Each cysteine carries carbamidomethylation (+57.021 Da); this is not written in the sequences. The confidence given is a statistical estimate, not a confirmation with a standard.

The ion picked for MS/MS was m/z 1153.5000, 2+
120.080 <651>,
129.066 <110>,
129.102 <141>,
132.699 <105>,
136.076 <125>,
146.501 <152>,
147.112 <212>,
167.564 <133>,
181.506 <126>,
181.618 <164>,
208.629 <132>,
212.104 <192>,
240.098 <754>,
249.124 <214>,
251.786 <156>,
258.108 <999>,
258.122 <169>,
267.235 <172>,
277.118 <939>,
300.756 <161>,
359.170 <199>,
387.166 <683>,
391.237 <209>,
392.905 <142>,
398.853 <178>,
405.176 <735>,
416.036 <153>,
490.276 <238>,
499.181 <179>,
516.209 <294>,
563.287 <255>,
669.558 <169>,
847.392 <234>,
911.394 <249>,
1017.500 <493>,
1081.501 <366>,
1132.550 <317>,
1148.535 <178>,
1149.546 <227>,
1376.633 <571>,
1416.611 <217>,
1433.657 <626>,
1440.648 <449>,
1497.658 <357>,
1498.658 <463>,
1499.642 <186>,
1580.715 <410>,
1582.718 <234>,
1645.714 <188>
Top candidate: EQFEQFGPMMGLSNM(ox)GDMIK 0.90
Chemical formula: C98H152N24O32S4 | Calculated monoisotopic mass: 2304.9887 Da | Precursor error: -1.4 ppm | Share of listed intensity explained: 68% | Bond coverage: 8 of 19 | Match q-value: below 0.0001
Explained peaks: imm(F) at 120.080, y1-H2O at 129.102, y1 at 147.112, b2-H2O at 240.098, FE-CO internal at 249.124, b2 at 258.108, FE internal at 277.118, b3-H2O at 387.166, y3 at 391.237, b3 at 405.176, b4-H2O at 516.209, y5 at 563.287, y8-CH4SO at 847.392, y8 at 911.394, y10-CH4SO at 1017.500, y10 at 1081.501, y11-CH4SO at 1148.535, y11-CH4SO M+1 at 1149.546, y13-CH4SO at 1376.633, y14-CH4SO at 1433.657, y14 at 1497.658, y14 M+1 at 1498.658, y15-CH4SO at 1580.715

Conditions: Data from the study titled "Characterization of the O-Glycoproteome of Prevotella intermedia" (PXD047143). Sample: Prevotella intermedia ATCC 25611 = DSM 20706. Recorded for this sample: strain: ATCC 25611. The sample was digested using trypsin. Measurements were performed with Orbitrap Fusion Lumos as the instrument.